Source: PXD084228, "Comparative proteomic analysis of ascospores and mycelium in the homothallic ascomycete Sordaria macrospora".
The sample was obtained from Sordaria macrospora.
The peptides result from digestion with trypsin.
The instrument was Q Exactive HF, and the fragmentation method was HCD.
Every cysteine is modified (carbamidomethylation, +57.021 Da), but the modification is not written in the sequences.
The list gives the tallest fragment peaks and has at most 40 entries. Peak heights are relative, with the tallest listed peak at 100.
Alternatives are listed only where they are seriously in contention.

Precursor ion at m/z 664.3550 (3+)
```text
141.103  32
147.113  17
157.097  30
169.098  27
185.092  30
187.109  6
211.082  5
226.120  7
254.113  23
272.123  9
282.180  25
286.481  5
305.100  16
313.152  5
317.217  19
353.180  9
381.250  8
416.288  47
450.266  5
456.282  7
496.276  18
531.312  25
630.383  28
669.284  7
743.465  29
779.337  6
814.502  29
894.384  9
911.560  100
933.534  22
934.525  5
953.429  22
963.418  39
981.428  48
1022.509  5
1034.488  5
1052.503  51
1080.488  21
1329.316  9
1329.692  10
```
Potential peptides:
1. SPSVFEPQSVPALVDVGLK + a sodium ion in place of a proton (+21.982 Da) (site open)	0.90
Neutral mass: 1990.043 Da
Peaks accounted for:
```text
141.103  32 <internal-PA-CO>
147.113  17 <y(1)>
157.097  30 <a(2)>
169.098  27 <internal-PA>
185.092  30 <b(2)>
187.109  6 <internal-SV>
211.082  5 <?>
226.120  7 <internal-PQ>
254.113  23 <b(3)-H2O>
272.123  9 <b(3)>
282.180  25 <internal-PAL>
286.481  5 <?>
305.100  16 <?>
313.152  5 <internal-PQS>
317.217  19 <y(3)>
353.180  9 <b(4)-H2O>
381.250  8 <internal-VPAL>
416.288  47 <y(4)>
450.266  5 <?>
456.282  7 <y(9)++>
496.276  18 <internal-PALVD>
531.312  25 <y(5)>
630.383  28 <y(6)>
669.284  7 <b(6)>
743.465  29 <y(7)>
779.337  6 <?>
814.502  29 <y(8)>
894.384  9 <b(8)>
911.560  100 <y(9)>
933.534  22 <?>
934.525  5 <?>
953.429  22 <a(9)>
963.418  39 <b(9)-H2O>
981.428  48 <b(9)>
1022.509  5 <?>
1034.488  5 <?>
1052.503  51 <a(10)>
1080.488  21 <b(10)>
1329.316  9 <?>
1329.692  10 <?>
```